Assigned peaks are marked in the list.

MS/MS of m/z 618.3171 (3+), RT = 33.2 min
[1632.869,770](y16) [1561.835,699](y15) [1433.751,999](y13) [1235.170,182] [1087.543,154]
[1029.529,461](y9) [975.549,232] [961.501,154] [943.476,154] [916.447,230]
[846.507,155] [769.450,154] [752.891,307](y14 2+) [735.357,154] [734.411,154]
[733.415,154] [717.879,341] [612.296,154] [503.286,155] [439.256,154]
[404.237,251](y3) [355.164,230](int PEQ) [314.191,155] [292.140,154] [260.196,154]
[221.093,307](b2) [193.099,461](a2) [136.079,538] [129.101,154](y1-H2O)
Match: GYAGAPGIHSPEQIAAWK
Assignment confidence: 90%
Modified residues: none; Theoretical neutral mass: 1851.9268 Da; Explained intensity: 56%; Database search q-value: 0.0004; Protein: N-ethylmaleimide reductase (nemA, P77258); Protein positions: 68-85; Organism: Escherichia coli; Observed mass: 1851.929 Da; Order taken from the database: G1-Y2, P6-H9, S10-A15, A16-K18

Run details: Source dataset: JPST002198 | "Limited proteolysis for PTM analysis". Purified protein subjected to limited proteolysis with trypsin; peptides analysed by LC-MS/MS on a TripleTOF 5600. Proteolysis was carried out with trypsin. Recorded on TripleTOF 5600.